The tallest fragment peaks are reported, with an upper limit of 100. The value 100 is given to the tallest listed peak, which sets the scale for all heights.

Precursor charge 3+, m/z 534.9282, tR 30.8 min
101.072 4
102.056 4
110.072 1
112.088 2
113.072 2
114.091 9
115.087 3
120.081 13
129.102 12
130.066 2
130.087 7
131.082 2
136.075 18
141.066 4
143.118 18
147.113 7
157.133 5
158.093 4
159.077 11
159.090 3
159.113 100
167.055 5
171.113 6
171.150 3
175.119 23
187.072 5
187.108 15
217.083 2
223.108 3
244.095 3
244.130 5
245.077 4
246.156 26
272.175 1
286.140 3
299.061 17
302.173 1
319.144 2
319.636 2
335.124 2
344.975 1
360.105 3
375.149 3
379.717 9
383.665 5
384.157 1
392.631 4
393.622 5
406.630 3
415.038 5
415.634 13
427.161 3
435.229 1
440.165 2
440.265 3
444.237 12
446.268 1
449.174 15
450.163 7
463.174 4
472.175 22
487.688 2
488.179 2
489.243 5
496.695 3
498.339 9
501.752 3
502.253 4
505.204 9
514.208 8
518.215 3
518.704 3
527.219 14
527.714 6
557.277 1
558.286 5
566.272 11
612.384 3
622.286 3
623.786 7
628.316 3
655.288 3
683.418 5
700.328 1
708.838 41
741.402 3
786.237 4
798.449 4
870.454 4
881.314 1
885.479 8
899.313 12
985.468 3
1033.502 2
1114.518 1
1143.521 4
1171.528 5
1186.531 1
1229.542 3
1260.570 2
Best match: SVGLDEDEIRNEAR
ID confidence: high
Mods: none | Elemental formula: C64H107N21O27 | Theoretical neutral mass: 1601.7645 Da | Error: -1.1 ppm | Cleavages seen: 10 of 13 | Protein match: Uncharacterized protein (PHATRDRAFT_37959, B7G4J1) | Protein's organism: Phaeodactylum tricornutum | Precursor neutral mass: 1601.763 Da | Order not shown by the fragments: S1-V2, I9-R10, N11-E12
Peak annotations: immonium E (102.056) | immonium R-NH3 (112.088) | internal-GL-CO (143.118) | y1-NH3 (158.093) | a2 (159.113) | internal-GL (171.113) | y1 (175.119) | b2 (187.108) | internal-DE-CO (217.083) | internal-NE (244.095) | b3 (244.130) | internal-DE (245.077) | y2 (246.156) | internal-GLD (286.140) | internal-DED (360.105) | y6++ (379.717) | y7-H2O++ (435.229) | y7++ (444.237) | y4 (489.243) | y8++ (501.752) | y8++ isotope (502.253) | y9++ (566.272) | y10++ (623.786) | y5-NH3 (628.316) | y12-NH3++ (700.328) | y12++ (708.838) | y6-NH3 (741.402) | y8-NH3 (985.468) | y10-NH3 (1229.542)

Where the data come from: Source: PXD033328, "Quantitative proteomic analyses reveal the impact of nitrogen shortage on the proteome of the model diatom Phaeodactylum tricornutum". The specimen is from Phaeodactylum tricornutum. Digestion of the proteins employed trypsin. For these measurements the instrument was Q Exactive HF and fragmentation was done by HCD.